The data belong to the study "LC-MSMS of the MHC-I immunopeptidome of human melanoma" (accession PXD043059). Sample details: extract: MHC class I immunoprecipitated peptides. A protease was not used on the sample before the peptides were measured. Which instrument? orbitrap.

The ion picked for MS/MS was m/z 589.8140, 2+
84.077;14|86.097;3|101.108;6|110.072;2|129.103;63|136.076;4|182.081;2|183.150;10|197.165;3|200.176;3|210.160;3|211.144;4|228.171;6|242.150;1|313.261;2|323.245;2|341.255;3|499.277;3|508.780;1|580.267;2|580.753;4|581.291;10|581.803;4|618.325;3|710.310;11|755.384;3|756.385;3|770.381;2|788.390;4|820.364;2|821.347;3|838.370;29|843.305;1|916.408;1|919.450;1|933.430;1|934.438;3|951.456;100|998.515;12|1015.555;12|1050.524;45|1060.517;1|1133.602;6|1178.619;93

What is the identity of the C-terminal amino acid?
Tyrosine (Y).

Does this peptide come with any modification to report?
No modification to report.

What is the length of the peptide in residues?
A total of 9 residues.

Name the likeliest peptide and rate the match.
KVLQERENY (0.99)

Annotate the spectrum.
L/I immonium = 86.097; a1 = 101.108; Y immonium = 136.076; y1 = 182.081; a2 = 200.176; b2-H2O = 210.160; b2-NH3 = 211.144; b2 = 228.171; LQ internal = 242.150; a3 = 313.261; b3-H2O = 323.245; b3 = 341.255; b8++ = 499.277; y5 = 710.310; y6-H2O = 820.364; y6-NH3 = 821.347; y6 = 838.370; y7 = 951.456; y8 = 1050.524; precursor = 1178.619